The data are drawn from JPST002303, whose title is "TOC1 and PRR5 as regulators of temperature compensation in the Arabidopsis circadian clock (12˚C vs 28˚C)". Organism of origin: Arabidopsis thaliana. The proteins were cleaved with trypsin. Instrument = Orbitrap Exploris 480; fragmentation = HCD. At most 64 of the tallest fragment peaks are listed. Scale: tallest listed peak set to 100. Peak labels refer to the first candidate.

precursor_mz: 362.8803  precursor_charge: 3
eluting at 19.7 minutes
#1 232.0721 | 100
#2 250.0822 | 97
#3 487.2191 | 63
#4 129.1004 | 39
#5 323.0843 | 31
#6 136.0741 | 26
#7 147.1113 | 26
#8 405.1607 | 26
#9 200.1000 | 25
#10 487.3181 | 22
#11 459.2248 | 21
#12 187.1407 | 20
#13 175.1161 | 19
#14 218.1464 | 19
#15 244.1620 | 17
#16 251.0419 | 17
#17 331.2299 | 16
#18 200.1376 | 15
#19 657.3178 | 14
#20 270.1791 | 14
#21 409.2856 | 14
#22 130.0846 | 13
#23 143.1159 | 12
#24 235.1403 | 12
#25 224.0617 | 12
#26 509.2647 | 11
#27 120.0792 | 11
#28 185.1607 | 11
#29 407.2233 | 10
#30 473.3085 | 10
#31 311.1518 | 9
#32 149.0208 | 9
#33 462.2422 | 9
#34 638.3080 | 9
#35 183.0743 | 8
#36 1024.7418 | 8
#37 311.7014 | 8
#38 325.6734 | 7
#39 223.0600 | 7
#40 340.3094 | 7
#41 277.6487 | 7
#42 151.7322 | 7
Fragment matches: 129.1004: y1-H2O | 130.0846: y1-NH3 | 147.1113: y1 | 200.1376: y2-H2O | 218.1464: y2 | 244.1620: y5++ | 270.1791: int(IGV) | 331.2299: y3 | 459.2248: a5 | 462.2422: b10-NH3++ | 487.2191: b5 | 487.3181: y5 | 657.3178: b7
Assignment: SRGGEIGVIAK, probability 99%
Mods: none
Molecular formula: C46H83N15O15
Precursor mass error: -0.2 ppm
Share of listed intensity explained: 34%
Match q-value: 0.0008
Measured neutral mass: 1085.619 Da
Order taken from the database: S1-E5